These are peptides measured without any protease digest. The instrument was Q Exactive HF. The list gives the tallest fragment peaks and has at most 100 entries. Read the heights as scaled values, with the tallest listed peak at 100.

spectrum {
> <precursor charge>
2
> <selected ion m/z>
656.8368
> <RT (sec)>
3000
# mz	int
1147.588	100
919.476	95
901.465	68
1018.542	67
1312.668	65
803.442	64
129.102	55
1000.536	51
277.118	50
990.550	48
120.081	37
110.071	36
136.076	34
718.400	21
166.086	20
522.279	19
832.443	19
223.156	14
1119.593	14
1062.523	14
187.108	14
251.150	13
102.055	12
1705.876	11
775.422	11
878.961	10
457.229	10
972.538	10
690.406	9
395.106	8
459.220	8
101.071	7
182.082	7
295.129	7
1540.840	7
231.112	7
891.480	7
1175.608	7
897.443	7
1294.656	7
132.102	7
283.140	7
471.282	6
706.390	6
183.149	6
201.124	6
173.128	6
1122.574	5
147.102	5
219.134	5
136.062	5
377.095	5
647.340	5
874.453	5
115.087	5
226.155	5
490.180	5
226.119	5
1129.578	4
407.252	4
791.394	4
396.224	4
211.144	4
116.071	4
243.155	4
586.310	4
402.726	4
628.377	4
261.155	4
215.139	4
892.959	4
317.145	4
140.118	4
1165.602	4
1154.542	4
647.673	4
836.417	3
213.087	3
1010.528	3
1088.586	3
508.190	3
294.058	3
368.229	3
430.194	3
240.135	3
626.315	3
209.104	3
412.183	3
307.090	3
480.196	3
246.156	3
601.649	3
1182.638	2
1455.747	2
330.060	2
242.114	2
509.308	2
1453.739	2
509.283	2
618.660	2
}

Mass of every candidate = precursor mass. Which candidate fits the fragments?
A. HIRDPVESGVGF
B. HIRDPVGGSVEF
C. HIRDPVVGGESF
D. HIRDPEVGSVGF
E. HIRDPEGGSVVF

Answer: B (HIRDPVGGSVEF).

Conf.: near certain, 99%
Peak identities:
  102.055 E immonium
  110.071 H immonium
  120.081 F immonium
  166.086 y1
  187.108 internal SV
  213.087 internal DP
  223.156 a2
  251.150 b2
  277.118 y2-H2O
  295.129 y2
  407.252 b3
  522.279 b4
  690.406 a6
  718.400 b6
  775.422 b7
  791.394 y8
  832.443 b8
  891.480 a9
  901.465 b9-H2O
  919.476 b9
  990.550 a10
  1000.536 b10-H2O
  1018.542 b10
  1062.523 y10
  1119.593 a11
  1129.578 b11-H2O
  1147.588 b11
  1175.608 y11
  1312.668 prec